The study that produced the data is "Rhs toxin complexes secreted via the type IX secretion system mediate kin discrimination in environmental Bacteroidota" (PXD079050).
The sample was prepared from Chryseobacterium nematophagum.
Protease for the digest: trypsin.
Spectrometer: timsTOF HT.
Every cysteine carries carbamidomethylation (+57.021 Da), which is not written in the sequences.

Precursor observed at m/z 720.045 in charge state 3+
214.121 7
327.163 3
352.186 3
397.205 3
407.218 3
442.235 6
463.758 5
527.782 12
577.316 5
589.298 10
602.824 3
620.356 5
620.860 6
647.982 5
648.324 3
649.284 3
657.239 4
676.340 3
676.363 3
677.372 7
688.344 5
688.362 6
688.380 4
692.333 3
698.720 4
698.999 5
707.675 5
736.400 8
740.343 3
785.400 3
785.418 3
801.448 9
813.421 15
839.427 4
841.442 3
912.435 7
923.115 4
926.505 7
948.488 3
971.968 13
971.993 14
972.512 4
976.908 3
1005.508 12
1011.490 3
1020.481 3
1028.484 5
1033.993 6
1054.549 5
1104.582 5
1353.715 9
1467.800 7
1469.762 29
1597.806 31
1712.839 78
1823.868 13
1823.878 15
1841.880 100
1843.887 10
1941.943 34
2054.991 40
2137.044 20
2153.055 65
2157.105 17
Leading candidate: SKPKDDAVNVVGM[Oxidation]LVDEAVR [0.90]
Modified residues: oxidation on M13 | Elemental formula: C91H156N26O32S | Theoretical neutral mass: 2157.1100 Da | Matched intensity: 16% | Bond coverage: 8 of 19 | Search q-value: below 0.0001 | Residues whose order the peaks leave open: S1-K2, P3-V8, N9-V10, D16-R20
Peak annotations:
ion	m/z
b6-H2O++	327.163
b10++	527.782
b11++	577.316
y5	589.298
y6	688.362
b15++	785.418
y7	801.448
b8	841.442
y8	948.488
y18++	971.993
y9	1005.508
b10	1054.549
y10	1104.582
y14-H2O	1469.762